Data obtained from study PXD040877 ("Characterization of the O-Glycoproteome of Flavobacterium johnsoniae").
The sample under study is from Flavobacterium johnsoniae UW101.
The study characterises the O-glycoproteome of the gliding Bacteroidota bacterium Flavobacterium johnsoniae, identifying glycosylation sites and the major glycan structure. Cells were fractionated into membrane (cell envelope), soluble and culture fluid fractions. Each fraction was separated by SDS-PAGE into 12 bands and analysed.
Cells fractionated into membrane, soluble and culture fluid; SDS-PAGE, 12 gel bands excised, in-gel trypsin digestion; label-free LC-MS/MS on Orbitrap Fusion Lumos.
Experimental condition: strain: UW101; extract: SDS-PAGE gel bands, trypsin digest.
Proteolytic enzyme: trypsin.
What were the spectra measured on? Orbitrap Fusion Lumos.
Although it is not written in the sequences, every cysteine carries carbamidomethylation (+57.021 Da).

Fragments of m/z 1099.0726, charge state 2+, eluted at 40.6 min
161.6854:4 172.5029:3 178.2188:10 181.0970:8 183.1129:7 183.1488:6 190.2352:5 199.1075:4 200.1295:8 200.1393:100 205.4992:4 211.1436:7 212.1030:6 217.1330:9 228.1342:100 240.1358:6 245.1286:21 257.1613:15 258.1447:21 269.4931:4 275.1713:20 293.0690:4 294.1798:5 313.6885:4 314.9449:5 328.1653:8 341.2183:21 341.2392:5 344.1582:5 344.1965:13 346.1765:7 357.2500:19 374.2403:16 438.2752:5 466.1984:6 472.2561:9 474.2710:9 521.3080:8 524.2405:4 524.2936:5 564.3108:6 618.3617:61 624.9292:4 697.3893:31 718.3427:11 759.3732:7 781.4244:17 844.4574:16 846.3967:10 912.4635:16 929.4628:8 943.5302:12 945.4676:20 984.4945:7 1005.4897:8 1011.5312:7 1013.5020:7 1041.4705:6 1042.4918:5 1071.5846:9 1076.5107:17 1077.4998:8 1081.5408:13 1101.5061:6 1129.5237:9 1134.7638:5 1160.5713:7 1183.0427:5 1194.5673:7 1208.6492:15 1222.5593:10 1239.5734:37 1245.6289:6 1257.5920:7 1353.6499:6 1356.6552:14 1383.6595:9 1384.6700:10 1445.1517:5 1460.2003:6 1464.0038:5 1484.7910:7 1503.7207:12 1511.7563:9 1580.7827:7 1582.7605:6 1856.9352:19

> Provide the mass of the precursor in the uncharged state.
Taking the proton mass 1.00728 off the m/z and then multiplying by 2 gives 2196.131 Da.

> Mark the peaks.
mz,ion
275.1713,y2 +QK
374.2403,y3 +V
521.3080,y4 +F
618.3617,y5 +P
781.4244,y6 +Y
912.4635,y7 +M
1011.5312,y8 +V
1383.6595,y11 +EDQ
1511.7563,y12 +K
1856.9352,y15 +PTF
228.1342,b2 +NI
341.2183,b3 +I
438.2752,b4 +P
943.5302,b8
257.1613,y2-H2O
258.1447,y2-NH3
200.1393,a2
181.0970,int(PT-H2O)
183.1488,int(IP-CO)
199.1075,int(PT)
211.1436,int(IP)
217.1330,int(PF-CO)
245.1286,int(PF)
328.1653,int(PTF-H2O)
344.1965,int(PFV)
346.1765,int(PTF)
472.2561,int(PFVQ)
474.2710,int(PTFK)
718.3427,int(PTFKED)
1384.6700,y11 iso1

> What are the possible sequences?
NIIPTFKEDQVMYPFVQK [0.99]

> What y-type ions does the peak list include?
y2, y3, y4, y5, y6, y7, y8, y11, y12 and y15.

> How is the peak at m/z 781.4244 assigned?
That's y6 at m/z 781.4244, in other words the last 6 residues (YPFVQK), charge 1+.

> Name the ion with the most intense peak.
m/z 228.1342 is b2: the first 2 residues (NI), charge 1+.

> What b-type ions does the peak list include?
b2, b3, b4 and b8.